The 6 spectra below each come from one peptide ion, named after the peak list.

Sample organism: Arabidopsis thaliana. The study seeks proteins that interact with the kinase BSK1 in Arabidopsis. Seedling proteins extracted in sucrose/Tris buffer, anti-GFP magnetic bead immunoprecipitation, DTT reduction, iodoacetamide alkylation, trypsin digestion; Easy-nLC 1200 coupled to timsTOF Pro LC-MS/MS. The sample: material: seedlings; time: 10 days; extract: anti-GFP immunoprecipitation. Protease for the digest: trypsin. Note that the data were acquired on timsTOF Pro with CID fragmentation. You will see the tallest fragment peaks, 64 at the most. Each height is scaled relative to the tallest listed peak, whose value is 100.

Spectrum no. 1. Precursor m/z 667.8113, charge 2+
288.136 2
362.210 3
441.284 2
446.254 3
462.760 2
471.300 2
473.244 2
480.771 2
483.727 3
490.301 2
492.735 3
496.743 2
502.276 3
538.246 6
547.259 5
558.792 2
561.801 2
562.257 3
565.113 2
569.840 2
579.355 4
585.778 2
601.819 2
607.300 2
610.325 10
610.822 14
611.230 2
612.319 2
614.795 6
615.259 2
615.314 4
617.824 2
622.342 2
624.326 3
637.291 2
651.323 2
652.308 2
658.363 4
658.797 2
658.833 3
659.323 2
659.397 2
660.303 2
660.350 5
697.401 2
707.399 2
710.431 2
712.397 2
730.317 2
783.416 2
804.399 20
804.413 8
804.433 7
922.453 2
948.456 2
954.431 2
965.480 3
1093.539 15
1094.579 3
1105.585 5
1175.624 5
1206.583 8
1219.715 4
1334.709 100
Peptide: GAIEC[+57.0215]PGC[+57.0215]KGTGK (90%)
Molecular formula: C53H91N17O19S2; Cleavages seen: 4 of 12; Observed mass: 1333.608 Da
Fragment matches:
362.21	y4
490.30	y5
538.25	y10-H2O 2+
658.80	precursor-H2O 2+
804.40	y8
1206.58	y11

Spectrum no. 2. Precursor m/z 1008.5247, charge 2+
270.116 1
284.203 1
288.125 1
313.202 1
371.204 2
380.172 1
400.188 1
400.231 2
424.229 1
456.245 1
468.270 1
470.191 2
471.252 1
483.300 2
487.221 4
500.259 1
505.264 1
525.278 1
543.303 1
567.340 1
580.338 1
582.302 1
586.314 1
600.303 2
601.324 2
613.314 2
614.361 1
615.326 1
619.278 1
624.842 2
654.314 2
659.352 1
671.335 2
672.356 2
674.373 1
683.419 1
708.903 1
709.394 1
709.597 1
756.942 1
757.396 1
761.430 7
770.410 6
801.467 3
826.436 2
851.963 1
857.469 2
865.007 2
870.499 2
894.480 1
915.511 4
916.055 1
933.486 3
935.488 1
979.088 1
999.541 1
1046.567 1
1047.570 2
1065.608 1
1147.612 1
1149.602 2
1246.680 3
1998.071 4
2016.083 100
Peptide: GETQALAVVTLGDKQMAQR (90%)
Molecular formula: C84H146N26O29S; Cleavages seen: 12 of 18; Observed mass: 2015.035 Da
Fragment matches:
270.12	b3-H2O
288.13	b3
470.19	b5-NH3
487.22	b5
505.26	y4
582.30	b6-H2O
600.30	b6
615.33	y11-NH3 2+
654.31	b7-NH3
671.34	b7
708.90	y13 2+
761.43	y6
770.41	b8
857.47	b17 2+
915.51	y17 2+
933.49	y8
999.54	precursor-H2O 2+
1046.57	y9
1047.57	y9 isotope
1065.61	b11-H2O
1147.61	y10
1246.68	y11
2016.08	precursor

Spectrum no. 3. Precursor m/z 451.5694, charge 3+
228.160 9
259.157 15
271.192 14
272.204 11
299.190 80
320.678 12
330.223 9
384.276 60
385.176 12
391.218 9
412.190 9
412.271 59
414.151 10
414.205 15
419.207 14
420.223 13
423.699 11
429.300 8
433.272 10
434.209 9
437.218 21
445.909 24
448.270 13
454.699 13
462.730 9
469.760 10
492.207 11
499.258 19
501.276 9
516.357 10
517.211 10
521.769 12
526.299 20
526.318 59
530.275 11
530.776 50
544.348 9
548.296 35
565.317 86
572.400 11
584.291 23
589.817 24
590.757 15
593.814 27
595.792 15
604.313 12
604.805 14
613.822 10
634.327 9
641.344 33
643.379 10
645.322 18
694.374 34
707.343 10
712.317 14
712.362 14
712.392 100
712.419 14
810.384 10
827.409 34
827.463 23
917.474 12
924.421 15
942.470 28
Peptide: RAALNDFDRFK (90%)
Molecular formula: C60H93N19O17; Cleavages seen: 6 of 10; Observed mass: 1351.686 Da
Fragment matches:
271.19	a3
299.19	b3
384.28	a4
412.27	b4
414.21	y6 2+
419.21	int FDR
445.91	precursor-NH3 3+
521.77	b9-NH3 2+
526.32	b5
530.28	b9 2+
548.30	y4-NH3
565.32	y4
589.82	y10-H2O 2+
641.34	b6
694.37	y5-H2O
712.39	y5
810.38	y6-NH3
827.41	y6
924.42	y7-NH3

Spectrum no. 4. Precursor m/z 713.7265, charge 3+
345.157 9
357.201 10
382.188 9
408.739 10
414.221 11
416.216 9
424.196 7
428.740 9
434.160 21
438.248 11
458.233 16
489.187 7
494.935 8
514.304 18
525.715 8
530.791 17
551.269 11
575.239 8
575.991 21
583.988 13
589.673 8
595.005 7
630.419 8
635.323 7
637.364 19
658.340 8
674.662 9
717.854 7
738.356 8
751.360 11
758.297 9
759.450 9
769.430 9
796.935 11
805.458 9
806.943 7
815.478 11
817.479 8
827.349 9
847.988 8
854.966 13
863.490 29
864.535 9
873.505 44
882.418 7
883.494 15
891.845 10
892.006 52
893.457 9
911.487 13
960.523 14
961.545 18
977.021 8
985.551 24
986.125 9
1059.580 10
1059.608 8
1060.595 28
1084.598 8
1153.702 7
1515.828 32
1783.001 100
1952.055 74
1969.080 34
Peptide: AVWGPLNQTIVSGGEDKVIR (90%)
Molecular formula: C95H155N27O29; Cleavages seen: 10 of 19; Observed mass: 2138.158 Da
Fragment matches:
357.20	b3
408.74	y7 2+
414.22	b4
428.74	y8-NH3 2+
595.01	y17 3+
637.36	y12 2+
759.45	y6
854.97	y16-NH3 2+
863.49	y16 2+
873.51	y8
883.49	y17-NH3 2+
892.01	y17 2+
960.52	y9
1059.58	y10
1515.83	y14
1783.00	y17
1952.06	y18-NH3
1969.08	y18

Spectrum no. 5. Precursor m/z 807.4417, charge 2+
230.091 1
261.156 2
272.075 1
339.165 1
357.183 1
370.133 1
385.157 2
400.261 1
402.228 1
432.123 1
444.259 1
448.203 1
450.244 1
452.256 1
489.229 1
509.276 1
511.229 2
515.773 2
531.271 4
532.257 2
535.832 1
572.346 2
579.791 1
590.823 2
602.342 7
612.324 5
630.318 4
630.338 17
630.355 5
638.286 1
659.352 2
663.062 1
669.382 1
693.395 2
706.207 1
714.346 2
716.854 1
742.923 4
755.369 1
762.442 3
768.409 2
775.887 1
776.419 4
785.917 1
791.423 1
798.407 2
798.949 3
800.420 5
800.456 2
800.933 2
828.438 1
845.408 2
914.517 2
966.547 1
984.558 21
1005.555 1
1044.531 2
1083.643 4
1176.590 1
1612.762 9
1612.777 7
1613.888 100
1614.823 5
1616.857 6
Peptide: EC[+57.0215]LKVPTNEGVLVR (90%)
Molecular formula: C69H120N20O22S; Cleavages seen: 5 of 13; Observed mass: 1612.869 Da
Fragment matches:
272.08	b2-H2O
385.16	b3-H2O
444.26	y8 2+
531.27	b4
602.34	a5
612.32	b5-H2O
630.34	b5
742.92	y13 2+
828.44	b7
966.55	y9-H2O
984.56	y9
1083.64	y10
1613.89	precursor

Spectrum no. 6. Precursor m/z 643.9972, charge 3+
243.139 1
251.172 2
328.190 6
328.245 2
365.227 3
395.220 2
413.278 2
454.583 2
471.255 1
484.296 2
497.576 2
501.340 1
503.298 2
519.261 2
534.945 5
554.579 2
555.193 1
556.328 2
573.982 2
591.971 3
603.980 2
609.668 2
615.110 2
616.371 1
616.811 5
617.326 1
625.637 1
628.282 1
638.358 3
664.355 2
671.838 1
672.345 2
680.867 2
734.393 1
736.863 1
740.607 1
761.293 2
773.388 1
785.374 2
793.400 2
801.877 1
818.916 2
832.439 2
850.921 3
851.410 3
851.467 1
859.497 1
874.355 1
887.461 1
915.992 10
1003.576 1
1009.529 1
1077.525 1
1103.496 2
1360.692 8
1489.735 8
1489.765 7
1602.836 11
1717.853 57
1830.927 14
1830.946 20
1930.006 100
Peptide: VLDLEKC[+57.0215]NNDLDGIRR (90%)
Molecular formula: C79H136N26O28S; Cleavages seen: 7 of 15; Observed mass: 1928.970 Da
Fragment matches:
251.17	y4 2+
328.19	b3
365.23	y6 2+
534.95	y13 3+
671.84	y11-H2O 2+
736.86	y12-NH3 2+
793.40	y13-NH3 2+
850.92	y14-NH3 2+
1360.69	y11
1489.74	y12
1717.85	y14
1830.93	y15
1930.01	precursor